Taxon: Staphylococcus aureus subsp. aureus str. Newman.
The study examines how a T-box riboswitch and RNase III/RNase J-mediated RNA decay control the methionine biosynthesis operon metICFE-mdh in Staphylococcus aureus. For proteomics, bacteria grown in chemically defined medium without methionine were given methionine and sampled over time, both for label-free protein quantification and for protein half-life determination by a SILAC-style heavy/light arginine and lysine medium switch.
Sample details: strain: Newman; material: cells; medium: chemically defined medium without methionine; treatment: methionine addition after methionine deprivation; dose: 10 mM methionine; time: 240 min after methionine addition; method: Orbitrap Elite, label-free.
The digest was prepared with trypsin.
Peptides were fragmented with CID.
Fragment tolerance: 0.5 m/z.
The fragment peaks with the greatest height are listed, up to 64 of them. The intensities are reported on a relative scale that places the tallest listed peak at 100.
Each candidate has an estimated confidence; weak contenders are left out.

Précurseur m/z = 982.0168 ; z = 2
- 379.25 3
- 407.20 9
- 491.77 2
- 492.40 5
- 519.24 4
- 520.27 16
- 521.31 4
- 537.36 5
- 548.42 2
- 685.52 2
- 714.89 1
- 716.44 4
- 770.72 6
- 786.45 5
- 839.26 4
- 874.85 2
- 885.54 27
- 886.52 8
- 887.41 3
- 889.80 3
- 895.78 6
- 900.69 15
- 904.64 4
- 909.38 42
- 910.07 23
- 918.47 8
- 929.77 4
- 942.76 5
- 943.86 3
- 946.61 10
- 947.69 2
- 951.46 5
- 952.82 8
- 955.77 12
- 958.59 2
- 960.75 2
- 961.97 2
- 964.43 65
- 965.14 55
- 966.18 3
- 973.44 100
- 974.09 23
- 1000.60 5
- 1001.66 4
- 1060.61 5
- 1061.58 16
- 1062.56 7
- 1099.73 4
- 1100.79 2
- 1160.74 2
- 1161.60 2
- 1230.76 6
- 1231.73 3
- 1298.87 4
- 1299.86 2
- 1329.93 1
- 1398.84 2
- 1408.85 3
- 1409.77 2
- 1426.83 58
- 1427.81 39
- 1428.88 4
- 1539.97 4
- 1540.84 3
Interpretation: QGTHLPVMVDVTHSTGRK
Estimated probability: 0.99
Not ruled out: none close
Modifications: none
Chemical formula: C83H139N27O26S
Calculated monoisotopic mass: 1962.0105 Da
Precursor error: +4.3 ppm
Cleavages seen: 12 of 17
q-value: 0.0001
Organism: Staphylococcus aureus
Annotation: 407.20 (b(4)-NH3), 519.24 (b(5)-H2O), 520.27 (b(5)-NH3), 521.31 (b(5)-NH3 iso1), 537.36 (b(5)), 548.42 (y(5)), 685.52 (y(6)), 716.44 (b(7)-NH3), 770.72 (y(14)^2), 786.45 (y(7)), 839.26 (y(15)^2), 885.54 (y(8)), 886.52 (y(8) iso1), 889.80 (y(16)^2), 909.38 (b(17)^2 or y(17)-H2O^2), 918.47 (y(17)^2), 946.61 (b(9)-NH3), 947.69 (b(9)-NH3 iso1), 973.44 (p-H2O^2), 1000.60 (y(9)), 1001.66 (y(9) iso1), 1060.61 (b(10)-H2O), 1061.58 (b(10)-NH3), 1062.56 (b(10)-NH3 iso1), 1099.73 (y(10)), 1100.79 (y(10) iso1), 1160.74 (b(11)-NH3), 1161.60 (b(11)-NH3 iso1), 1230.76 (y(11)), 1231.73 (y(11) iso1), 1408.85 (y(13)-H2O), 1426.83 (y(13)), 1427.81 (y(13) iso1), 1539.97 (y(14)), 1540.84 (y(14) iso1)